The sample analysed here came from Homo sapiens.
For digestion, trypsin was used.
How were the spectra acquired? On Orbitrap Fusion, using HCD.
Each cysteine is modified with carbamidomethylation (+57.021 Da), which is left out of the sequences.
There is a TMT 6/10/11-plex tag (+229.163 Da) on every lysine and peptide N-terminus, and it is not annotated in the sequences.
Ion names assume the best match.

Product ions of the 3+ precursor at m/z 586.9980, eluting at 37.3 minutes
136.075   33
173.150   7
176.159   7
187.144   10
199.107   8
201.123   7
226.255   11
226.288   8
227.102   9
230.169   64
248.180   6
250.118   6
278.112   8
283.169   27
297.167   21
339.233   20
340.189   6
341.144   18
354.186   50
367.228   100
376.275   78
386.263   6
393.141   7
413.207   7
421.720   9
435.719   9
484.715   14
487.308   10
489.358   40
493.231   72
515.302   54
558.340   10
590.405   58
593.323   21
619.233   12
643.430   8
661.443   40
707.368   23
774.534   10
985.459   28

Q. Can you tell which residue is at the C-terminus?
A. Lysine (K).

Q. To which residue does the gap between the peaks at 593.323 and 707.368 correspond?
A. gap=114.045; residue=asparagine (N); residue mass=114.043

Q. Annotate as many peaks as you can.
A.
* 376.28 = y1
* 489.36 = y2
* 590.41 = y3
* 661.44 = y4
* 774.53 = y5
* 367.23 = b1
* 593.32 = b3
* 297.17 = b3++
* 707.37 = b4
* 354.19 = b4++
* 435.72 = b5++
* 985.46 = b6
* 493.23 = b6++
* 643.43 = y4-H2O
* 484.72 = b6-NH3++
* 339.23 = a1
* 199.11 = internal PE-CO
* 227.10 = internal PE
* 250.12 = internal NY-CO
* 278.11 = internal NY
* 341.14 = internal PEN
* 393.14 = internal NYD
* 619.23 = internal PENYD
* 136.08 = imm. Y
* 230.17 = whole tag

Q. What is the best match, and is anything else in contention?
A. HPENYDLATLK
Reliability: 0.99

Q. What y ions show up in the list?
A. y1, y2, y3, y4 and y5.

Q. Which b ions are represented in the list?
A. b1, b3, b4, b5 and b6.